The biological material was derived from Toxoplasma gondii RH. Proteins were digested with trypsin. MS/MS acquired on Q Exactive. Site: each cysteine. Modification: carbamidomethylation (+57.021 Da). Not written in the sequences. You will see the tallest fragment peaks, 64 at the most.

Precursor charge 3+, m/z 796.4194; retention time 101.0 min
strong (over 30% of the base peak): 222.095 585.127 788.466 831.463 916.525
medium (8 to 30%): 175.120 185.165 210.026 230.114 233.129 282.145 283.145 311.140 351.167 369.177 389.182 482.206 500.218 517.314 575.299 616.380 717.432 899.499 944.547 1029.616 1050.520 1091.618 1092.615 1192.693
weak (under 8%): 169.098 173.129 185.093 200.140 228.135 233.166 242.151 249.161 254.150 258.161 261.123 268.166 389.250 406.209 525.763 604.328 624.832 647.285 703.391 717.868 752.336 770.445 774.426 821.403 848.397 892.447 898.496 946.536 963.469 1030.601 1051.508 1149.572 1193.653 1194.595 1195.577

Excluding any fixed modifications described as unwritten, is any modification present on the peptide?
No reportable modification.

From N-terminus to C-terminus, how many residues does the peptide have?
The peptide has 21 residues.

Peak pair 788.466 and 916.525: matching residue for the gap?
Delta = 128.059; match: glutamine (Q) (residue mass 128.059).

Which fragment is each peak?
y1+	175.120
a2+	283.145
b2+	311.140
y3+	389.250
y4+	517.314
y5+	616.380
y6+	717.432
b7+	752.336
y7-H2O+	770.445
y7+	788.466
b8-NH3+	848.397
y8-NH3+	899.499
y8+	916.525
y9+	1029.616
b11+	1195.577

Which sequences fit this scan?
- YFAGNQALTTQYLQATVQTLR - 99%